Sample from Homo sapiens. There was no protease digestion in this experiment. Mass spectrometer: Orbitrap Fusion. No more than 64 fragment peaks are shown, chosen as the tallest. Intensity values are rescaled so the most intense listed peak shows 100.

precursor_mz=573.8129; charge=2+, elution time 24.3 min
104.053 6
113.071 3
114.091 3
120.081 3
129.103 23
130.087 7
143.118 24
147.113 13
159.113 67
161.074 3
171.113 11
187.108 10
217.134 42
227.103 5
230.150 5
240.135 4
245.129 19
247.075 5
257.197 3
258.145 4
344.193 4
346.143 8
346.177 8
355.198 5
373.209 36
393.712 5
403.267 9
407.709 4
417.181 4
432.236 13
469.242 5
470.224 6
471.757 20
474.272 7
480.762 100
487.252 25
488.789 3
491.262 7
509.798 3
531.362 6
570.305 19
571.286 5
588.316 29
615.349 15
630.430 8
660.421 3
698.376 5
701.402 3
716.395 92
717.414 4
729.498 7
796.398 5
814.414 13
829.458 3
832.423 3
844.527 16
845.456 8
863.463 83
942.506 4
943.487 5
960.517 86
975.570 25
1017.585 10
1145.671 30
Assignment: SVPFTKNPEK, secure, 99%
Chemical formula: C52H83N13O16
Theoretical neutral mass: 1145.6081 Da
Precursor error: +2.8 ppm
Bond coverage: 7 of 9
Measured neutral mass: 1145.611 Da
Marked peaks: 147.113 y1; 373.209 y3; 487.252 y4; 615.349 y5; 716.395 y6; 863.463 y7; 432.236 y7²⁺; 960.517 y8; 480.762 y8²⁺; 187.108 b2; 129.103 y1-H2O; 130.087 y1-NH3; 258.145 y2-H2O; 355.198 y3-H2O; 469.242 y4-H2O; 470.224 y4-NH3; 845.456 y7-H2O; 942.506 y8-H2O; 943.487 y8-NH3; 471.757 y8-H2O²⁺; 159.113 a2; 217.134 int(PF-CO); 227.103 int(PE); 230.150 int(TK); 245.129 int(PF); 344.193 int(TKN); 346.177 int(PFT); 474.272 int(PFTK); 491.262 int(FTKN); 588.316 int(PFTKN); 120.081 imm F
Probable second peptide in the scan: AVMDVVKKQK, 2+, precursor 573.34. Ions: 171.113 b2; 403.267 y3; 417.181 b4; 531.362 y4; 630.430 y5; 729.498 y6; 844.527 y7; 975.570 y8